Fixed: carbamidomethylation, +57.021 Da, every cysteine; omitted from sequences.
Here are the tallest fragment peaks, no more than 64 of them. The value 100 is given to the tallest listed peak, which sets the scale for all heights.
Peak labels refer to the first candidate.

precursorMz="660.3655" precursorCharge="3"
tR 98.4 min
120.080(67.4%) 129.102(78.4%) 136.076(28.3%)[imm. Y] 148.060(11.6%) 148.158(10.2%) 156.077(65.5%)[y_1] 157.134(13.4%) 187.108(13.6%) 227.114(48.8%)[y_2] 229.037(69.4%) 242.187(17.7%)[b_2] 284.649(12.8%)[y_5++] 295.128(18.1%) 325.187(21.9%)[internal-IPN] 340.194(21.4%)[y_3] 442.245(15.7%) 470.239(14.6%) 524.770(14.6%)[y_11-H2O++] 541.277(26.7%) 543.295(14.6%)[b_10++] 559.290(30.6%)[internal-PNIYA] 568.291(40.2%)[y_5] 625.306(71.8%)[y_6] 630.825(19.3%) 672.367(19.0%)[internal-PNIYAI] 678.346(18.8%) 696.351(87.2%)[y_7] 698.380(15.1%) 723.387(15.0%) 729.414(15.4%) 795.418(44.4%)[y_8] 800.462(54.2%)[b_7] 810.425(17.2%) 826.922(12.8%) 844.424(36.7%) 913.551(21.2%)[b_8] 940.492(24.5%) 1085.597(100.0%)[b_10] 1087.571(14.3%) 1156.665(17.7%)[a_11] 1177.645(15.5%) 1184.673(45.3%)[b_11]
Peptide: KIPNIYAIGDVVAGPMLAH, almost certain, 99%
Intensity explained: 59%
Backbone bonds with an ion: 11 of 18
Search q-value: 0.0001
Protein: Dihydrolipoyl dehydrogenase, mitochondrial (DLD, P09622)
Location: 346-364
Taxon: Homo sapiens
Measured neutral mass: 1978.075 Da
Stretches of unproven order: K1-I2, P3-A7, G9-D10, P15-M16

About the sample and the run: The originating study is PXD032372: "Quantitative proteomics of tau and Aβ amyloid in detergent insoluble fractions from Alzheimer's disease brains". Source organism: Homo sapiens. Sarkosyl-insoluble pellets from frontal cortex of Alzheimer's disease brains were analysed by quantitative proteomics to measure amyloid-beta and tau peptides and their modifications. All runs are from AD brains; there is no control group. The sample: material: frontal cortex; clinical group: Alzheimer's disease. Protein digestion was performed with Lys-N. The measurements used Orbitrap Eclipse as the mass spectrometer and HCD for fragmentation.